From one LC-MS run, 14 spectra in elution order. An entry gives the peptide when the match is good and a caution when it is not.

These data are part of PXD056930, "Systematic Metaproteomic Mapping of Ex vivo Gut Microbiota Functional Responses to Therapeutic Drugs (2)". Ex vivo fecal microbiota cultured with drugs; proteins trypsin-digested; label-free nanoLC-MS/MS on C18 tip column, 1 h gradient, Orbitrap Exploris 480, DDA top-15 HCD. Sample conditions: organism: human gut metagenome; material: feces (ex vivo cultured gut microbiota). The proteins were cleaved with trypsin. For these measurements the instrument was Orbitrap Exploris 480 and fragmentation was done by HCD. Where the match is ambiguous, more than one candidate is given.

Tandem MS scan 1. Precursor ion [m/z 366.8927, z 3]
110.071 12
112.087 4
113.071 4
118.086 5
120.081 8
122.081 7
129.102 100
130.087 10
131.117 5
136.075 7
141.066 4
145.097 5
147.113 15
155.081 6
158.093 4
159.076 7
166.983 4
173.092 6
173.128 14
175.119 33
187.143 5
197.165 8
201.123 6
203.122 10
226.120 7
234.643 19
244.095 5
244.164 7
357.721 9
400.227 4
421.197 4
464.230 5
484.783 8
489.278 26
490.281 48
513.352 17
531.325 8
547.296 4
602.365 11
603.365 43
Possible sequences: {"LQTDKPLKR": 0.35}
Peak assignments:
175.119 → y1
513.352 → y4
158.093 → y1-NH3
484.783 → y8-NH3++
112.087 → Imm-R-NH3

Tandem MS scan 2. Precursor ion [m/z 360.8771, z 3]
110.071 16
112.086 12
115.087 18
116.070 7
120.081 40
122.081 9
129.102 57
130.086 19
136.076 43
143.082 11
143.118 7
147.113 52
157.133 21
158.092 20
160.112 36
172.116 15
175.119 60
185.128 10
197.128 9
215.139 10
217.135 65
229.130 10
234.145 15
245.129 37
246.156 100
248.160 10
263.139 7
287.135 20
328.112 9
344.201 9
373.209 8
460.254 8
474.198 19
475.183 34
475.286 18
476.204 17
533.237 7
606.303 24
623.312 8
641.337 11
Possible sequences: {"LAAALAAHSQK": 0.45}
Peak assignments:
147.113 → y1
641.337 → y6
185.128 → b2
129.102 → y1-H2O
130.086 → y1-NH3
157.133 → a2
110.071 → Imm-H

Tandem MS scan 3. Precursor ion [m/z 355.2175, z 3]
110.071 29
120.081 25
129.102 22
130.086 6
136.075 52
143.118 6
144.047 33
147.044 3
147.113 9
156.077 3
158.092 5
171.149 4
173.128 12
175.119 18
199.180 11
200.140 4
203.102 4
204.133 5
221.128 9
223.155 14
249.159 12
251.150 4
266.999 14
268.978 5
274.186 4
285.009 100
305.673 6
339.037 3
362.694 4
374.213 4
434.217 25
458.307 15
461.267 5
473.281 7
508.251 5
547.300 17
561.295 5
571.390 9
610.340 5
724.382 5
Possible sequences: {"IIINHVQAR": 0.90}
Chemical formula: C47H82N16O12
Cleavage: one end was not made by the enzyme
Peak assignments:
175.119 → y1
374.213 → y3
473.281 → y4
610.340 → y5
305.673 → y5++
724.382 → y6
362.694 → y6++
158.092 → y1-NH3
199.180 → a2
110.071 → Imm-H

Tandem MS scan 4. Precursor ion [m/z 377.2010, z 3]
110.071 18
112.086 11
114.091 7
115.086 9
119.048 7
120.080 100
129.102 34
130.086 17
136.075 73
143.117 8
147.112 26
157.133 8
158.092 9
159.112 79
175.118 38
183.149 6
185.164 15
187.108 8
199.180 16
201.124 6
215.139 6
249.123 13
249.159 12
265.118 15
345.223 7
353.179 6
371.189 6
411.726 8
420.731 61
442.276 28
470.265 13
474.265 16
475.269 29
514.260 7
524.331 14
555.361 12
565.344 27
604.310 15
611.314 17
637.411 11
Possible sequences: {"LLYEPETHK": 0.60}
Peak assignments:
147.112 → y1
514.260 → y4
611.314 → y5
129.102 → y1-H2O
130.086 → y1-NH3
249.123 → y4-NH3++
199.180 → a2
110.071 → Imm-H
136.075 → Imm-Y

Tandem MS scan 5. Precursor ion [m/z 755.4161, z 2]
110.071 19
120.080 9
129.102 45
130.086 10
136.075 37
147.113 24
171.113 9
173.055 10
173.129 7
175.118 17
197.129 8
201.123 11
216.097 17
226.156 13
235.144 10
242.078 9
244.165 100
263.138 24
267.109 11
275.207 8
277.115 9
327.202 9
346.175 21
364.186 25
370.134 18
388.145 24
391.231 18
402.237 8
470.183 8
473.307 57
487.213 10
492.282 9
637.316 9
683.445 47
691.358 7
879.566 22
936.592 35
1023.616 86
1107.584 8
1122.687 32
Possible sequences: {"N(+0.98)GSQVSGPVPLPTKK": 0.98}
Chemical formula: C66H112N18O22
Peak assignments:
147.113 → y1
275.207 → y2
473.307 → y4
683.445 → y6
879.566 → y8
936.592 → y9
1023.616 → y10
1122.687 → y11
173.055 → b2
388.145 → b4
487.213 → b5
129.102 → y1-H2O
130.086 → y1-NH3
242.078 → b3-H2O
370.134 → b4-H2O
470.183 → b5-NH3
197.129 → int PV
216.097 → int SQ
327.202 → int PTK

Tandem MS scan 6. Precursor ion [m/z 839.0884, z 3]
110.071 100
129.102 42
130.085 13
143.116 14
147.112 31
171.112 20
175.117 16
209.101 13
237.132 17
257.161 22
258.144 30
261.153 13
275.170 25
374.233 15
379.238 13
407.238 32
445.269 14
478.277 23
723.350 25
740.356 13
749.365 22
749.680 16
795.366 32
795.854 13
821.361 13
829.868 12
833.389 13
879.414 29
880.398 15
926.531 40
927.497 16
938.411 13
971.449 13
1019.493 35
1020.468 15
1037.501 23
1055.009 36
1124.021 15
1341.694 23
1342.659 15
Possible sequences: {"GIVHAGSGN(+0.98)GSVHGQTEPALAEAVQK": 0.75}
Peak assignments:
147.112 → y1
275.170 → y2
926.531 → y9
1341.694 → y13
1019.493 → y21++
1055.009 → y22++
749.365 → y23+++
171.112 → b2
407.238 → b4
478.277 → b5
1037.501 → b12
795.366 → b17++
879.414 → b19++
129.102 → y1-H2O
130.085 → y1-NH3
257.161 → y2-H2O
258.144 → y2-NH3
833.389 → b10-H2O
1020.468 → b12-NH3
143.116 → a2
209.101 → int HA
237.132 → int VH
110.071 → Imm-H

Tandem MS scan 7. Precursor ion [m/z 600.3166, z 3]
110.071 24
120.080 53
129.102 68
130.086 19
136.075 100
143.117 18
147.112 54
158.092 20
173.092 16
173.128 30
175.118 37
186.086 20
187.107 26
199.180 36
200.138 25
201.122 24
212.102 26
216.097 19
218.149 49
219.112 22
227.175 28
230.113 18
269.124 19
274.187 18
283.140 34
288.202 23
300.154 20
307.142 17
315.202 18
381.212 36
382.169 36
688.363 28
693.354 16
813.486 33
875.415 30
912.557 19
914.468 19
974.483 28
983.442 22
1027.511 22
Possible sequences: {"GATAIGTTVTTHPEFPAK": 0.90}
Chemical formula: C80H127N21O26
Cleavage: one end was not made by the enzyme
Peak assignments:
147.112 → y1
218.149 → y2
315.202 → y3
688.363 → y6
1027.511 → y9
693.354 → y13++
230.113 → b3
129.102 → y1-H2O
130.086 → y1-NH3
200.138 → y2-H2O
201.122 → y2-NH3
212.102 → b3-H2O
283.140 → b4-H2O
110.071 → Imm-H
120.080 → Imm-F

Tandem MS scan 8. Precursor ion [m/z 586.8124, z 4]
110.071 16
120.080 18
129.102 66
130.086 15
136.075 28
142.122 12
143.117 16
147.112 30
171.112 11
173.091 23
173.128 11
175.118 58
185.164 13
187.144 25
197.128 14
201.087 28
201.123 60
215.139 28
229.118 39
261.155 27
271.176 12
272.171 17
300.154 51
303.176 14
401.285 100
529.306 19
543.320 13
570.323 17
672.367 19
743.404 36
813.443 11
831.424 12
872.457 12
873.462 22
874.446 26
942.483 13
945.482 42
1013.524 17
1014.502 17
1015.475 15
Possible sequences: {"LTETVKTESGTALAESHDITIK": 0.60}
Peak assignments:
147.112 → y1
813.443 → y7
942.483 → y8
1013.524 → y9
215.139 → b2
129.102 → y1-H2O
130.086 → y1-NH3
197.128 → b2-H2O
187.144 → a2
110.071 → Imm-H

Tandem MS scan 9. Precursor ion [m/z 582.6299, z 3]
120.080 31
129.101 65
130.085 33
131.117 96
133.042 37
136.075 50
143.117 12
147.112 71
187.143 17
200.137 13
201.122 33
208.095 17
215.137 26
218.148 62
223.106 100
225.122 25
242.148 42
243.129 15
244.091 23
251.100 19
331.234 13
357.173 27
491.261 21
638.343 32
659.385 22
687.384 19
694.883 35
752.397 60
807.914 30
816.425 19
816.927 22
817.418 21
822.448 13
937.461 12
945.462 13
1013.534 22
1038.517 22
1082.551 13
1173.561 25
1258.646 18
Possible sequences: {"SYIETLTDYPWTKK selected as M+1": 0.90}
Chemical formula: C82H121N17O25
Peak assignments:
147.112 → y1
659.385 → y5
822.448 → y6
937.461 → y7
1038.517 → y8
251.100 → b2
129.101 → y1-H2O
130.085 → y1-NH3
223.106 → a2
136.075 → Imm-Y

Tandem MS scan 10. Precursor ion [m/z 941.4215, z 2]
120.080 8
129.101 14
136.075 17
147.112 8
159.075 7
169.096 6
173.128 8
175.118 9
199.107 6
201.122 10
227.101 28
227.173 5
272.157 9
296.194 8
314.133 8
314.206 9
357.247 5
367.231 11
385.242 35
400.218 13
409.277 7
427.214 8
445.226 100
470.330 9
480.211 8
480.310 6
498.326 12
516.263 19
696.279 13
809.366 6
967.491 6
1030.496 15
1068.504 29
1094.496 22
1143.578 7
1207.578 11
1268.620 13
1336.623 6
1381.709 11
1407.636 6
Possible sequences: {"SANSDAEIGDIISEAM(+15.99)DK": 0.90}
Chemical formula: C75H124N20O34S
Cleavage: one end was not made by the enzyme
Peak assignments:
147.112 → y1
480.211 → y4
696.279 → y6
809.366 → y7
1094.496 → y10
1207.578 → y11
1336.623 → y12
159.075 → b2
129.101 → y1-H2O
1030.496 → y10-CH4SO
1143.578 → y11-CH4SO

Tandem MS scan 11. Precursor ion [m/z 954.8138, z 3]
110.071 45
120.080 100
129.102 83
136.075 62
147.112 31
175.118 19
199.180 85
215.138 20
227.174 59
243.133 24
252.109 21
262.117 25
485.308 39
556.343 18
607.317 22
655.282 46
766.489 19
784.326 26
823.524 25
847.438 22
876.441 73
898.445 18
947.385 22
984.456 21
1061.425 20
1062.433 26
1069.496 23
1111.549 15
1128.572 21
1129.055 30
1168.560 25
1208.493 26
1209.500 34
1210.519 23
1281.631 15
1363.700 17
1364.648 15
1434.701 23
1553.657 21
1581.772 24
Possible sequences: {"E(+14.02)VLHNPSYDVLFAEETKPGLEGFEK": 0.40}
Peak assignments:
147.112 → y1
876.441 → y8
1434.701 → y13
1581.772 → y14
243.133 → b2
607.317 → b5
1069.496 → b9
1168.560 → b10
1281.631 → b11
129.102 → y1-H2O
215.138 → a2
252.109 → int HN
110.071 → Imm-H
120.080 → Imm-F
136.075 → Imm-Y

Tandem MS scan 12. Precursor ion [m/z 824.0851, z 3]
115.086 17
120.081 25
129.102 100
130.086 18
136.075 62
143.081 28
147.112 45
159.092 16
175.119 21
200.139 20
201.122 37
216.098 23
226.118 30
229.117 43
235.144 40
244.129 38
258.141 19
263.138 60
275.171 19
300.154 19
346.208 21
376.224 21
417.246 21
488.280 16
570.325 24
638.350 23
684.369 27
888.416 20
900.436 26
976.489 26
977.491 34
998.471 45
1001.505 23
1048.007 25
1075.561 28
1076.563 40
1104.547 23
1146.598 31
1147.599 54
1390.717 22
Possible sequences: {"VYLVGGQQFTLNEVTDSPEVPR and a sodium ion in place of a proton (+21.982 Da), position not fixed by the fragments": 0.40}
Peak assignments:
175.119 → y1
684.369 → y6
900.436 → y8
998.471 → y18++
1048.007 → y19++
1104.547 → y20++
263.138 → b2
376.224 → b3
1075.561 → b10-H2O
235.144 → a2
120.081 → Imm-F
136.075 → Imm-Y

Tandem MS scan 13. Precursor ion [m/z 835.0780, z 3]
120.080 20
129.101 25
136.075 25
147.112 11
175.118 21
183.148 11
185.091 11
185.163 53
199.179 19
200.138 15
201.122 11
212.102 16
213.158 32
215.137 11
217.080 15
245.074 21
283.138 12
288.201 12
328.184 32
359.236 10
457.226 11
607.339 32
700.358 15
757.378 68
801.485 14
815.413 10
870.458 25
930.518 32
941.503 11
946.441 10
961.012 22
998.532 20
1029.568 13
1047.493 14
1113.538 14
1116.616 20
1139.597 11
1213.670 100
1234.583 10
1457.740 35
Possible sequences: {"TDLDKLEMTIETN(+0.98)GAIGPEDALR": 0.98}
Chemical formula: C105H175N27O41S
Peak assignments:
175.118 → y1
288.201 → y2
359.236 → y3
700.358 → y6
757.378 → y7
870.458 → y8
941.503 → y9
998.532 → y10
1113.538 → y11
217.080 → b2
815.413 → b7
946.441 → b8
1047.493 → b9

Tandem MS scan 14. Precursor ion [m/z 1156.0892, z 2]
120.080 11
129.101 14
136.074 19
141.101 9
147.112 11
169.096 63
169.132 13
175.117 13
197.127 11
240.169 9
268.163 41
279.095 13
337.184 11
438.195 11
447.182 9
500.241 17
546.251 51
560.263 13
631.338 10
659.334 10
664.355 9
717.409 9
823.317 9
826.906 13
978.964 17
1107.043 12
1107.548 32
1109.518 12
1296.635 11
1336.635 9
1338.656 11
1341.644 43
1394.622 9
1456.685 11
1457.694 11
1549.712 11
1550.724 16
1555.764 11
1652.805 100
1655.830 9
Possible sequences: {"YDIPAVPVC(+57.02)SSYELTENLLK": 0.90}
Chemical formula: C104H163N23O34S
Cleavage: one end was not made by the enzyme
Peak assignments:
147.112 → y1
717.409 → y6
1456.685 → y12
1555.764 → y13
1652.805 → y14
826.906 → y14++
279.095 → b2
560.263 → b5
659.334 → b6
129.101 → y1-H2O
631.338 → a6
268.163 → int PAV
136.074 → Imm-Y
1457.694 → y12 isotope